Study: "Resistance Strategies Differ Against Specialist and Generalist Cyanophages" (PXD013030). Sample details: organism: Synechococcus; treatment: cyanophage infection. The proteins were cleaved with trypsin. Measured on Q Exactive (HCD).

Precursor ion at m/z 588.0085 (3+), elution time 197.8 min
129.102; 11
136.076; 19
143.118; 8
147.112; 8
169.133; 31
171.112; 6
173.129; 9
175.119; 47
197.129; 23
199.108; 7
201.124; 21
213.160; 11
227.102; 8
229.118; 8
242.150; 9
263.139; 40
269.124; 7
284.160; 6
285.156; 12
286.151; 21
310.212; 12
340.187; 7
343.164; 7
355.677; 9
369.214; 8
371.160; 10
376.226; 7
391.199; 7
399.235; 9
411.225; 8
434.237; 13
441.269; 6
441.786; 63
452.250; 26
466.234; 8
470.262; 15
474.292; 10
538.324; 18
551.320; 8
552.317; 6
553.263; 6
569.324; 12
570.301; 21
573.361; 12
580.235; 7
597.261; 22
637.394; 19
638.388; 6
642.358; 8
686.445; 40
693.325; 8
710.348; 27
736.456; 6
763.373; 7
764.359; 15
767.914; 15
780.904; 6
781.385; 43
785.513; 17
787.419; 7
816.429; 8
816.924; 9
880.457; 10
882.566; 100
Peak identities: 147.112: y1; 173.129: y3 2+; 474.292: y4; 573.361: y5; 686.445: y6; 785.513: y7; 882.566: y8; 441.786: y8 2+; 597.261: b5; 710.348: b6; 781.385: b7; 880.457: b8; 129.102: y1-H2O; 580.235: b5-NH3; 693.325: b6-NH3; 763.373: b7-H2O; 764.359: b7-NH3; 310.212: internal PVL; 340.187: internal PEI; 411.225: internal PEIA; 441.269: internal VLVE; 538.324: internal PVLVE; 637.394: internal PVLVEV
Best match: QNQPEIAVPVLVEVVK
How sure: confident
Next best: none found
Formula: C80H136N20O24; Calculated monoisotopic mass: 1761.0036 Da; Precursor mass error: +0.0 ppm; Precursor neutral mass: 1761.004 Da; Stretches of unproven order: Q1-E5